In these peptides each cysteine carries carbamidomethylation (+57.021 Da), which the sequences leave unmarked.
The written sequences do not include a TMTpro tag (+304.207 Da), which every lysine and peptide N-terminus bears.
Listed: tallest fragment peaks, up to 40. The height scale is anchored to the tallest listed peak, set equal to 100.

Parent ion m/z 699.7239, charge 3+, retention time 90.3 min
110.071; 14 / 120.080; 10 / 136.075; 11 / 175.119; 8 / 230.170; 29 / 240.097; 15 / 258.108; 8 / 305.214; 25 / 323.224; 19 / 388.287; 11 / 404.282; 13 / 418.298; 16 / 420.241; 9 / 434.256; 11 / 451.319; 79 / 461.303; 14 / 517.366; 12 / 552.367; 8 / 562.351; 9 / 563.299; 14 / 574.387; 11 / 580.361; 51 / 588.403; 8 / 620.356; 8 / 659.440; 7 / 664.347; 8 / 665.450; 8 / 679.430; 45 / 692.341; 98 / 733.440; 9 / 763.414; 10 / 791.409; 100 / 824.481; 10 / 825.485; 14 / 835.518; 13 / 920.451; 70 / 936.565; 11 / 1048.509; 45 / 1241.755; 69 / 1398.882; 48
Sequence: EEEVEQLTGVVEK - 99%
Explained intensity: 63% | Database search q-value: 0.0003 | Observed mass: 2096.150 Da | Order taken from the database: G9-V10
What each peak is:
| m/z | ion |
|---|---|
| 791.409 | b4 |
| 692.341 | b3 |
| 451.319 | y1 |
| 920.451 | b5 |
| 580.361 | y2 |
| 1048.509 | b6 |
| 679.430 | y3 |
| 305.214 | intact tag |
| 240.097 | int(EQ-H2O) |
| 563.299 | b2 |
| 835.518 | y5 |
| 434.256 | b1 |
| 936.565 | y6 |
| 763.414 | a4 |
| 562.351 | y2-H2O |
| 258.108 | int(EQ) |
| 664.347 | a3 |

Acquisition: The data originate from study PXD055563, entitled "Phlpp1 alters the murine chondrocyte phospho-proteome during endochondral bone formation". This sample is of Mus musculus origin. Recorded for this sample: material: chondrocytes; extract: total protein (unenriched); fraction: 01. The digesting enzyme was trypsin. Acquisition was done on Orbitrap Fusion Lumos.